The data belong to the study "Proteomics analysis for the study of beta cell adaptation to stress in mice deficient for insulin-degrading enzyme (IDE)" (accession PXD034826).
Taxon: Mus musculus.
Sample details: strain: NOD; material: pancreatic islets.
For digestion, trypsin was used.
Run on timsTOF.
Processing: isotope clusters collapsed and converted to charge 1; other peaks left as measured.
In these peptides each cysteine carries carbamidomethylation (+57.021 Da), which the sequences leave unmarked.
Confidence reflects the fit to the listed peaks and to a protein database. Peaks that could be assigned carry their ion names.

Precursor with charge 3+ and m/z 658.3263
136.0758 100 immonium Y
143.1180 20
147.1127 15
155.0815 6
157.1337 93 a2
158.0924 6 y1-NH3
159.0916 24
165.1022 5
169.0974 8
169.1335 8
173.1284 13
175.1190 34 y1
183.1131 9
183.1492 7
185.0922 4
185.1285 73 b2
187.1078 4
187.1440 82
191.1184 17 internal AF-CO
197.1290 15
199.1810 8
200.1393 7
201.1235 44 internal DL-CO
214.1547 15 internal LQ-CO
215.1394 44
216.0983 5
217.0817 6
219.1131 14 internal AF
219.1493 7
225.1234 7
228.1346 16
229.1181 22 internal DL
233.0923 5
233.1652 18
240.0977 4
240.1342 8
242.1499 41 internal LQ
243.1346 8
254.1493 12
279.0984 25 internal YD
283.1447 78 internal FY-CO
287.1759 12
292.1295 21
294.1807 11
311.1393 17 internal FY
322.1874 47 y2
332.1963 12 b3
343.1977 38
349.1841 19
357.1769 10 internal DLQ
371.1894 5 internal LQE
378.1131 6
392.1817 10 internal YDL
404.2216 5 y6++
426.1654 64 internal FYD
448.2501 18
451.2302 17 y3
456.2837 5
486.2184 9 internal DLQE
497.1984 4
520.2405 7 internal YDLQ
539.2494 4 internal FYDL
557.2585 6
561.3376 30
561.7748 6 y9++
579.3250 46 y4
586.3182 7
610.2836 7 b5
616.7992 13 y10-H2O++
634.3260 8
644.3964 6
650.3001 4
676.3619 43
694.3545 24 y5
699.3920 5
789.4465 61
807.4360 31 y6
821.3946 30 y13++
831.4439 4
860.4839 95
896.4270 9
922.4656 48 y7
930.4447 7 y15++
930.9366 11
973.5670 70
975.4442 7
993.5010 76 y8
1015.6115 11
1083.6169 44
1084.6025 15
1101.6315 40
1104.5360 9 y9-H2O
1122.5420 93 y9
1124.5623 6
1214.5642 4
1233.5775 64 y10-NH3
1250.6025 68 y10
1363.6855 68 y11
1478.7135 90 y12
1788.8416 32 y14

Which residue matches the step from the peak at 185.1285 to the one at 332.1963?
Spacing 147.0678 -> phenylalanine (F), residue mass 147.0684.

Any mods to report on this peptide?
No, there is none to report.

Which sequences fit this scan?
  LAFYDLQEADLDKEFR	99%

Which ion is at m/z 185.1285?
m/z 185.1285, ion b2, the first 2 residues (LA), charge 1+.